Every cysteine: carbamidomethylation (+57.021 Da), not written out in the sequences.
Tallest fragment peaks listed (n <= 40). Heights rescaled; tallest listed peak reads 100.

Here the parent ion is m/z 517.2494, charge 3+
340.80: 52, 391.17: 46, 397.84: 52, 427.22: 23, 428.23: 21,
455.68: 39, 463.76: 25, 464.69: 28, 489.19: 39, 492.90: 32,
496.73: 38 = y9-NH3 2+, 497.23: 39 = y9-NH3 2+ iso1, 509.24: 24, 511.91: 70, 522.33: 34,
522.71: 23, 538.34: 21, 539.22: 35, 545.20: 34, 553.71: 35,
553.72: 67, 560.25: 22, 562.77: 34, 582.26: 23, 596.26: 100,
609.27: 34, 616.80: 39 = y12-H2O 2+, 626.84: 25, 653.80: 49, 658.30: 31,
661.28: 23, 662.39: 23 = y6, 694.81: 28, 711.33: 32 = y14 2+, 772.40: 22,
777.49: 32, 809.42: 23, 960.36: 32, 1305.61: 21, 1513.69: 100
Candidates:
1) GANGGALPPDMSLLAK, carrying a calcium ion in place of two protons (+37.947 Da) at an undetermined site, probability 0.40

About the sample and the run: The sample comes from Caulobacter vibrioides NA1000. Sample details: strain: NA1000; medium: PYE. Peptides were generated by digestion with trypsin. Measurements were performed with timsTOF Pro as the instrument.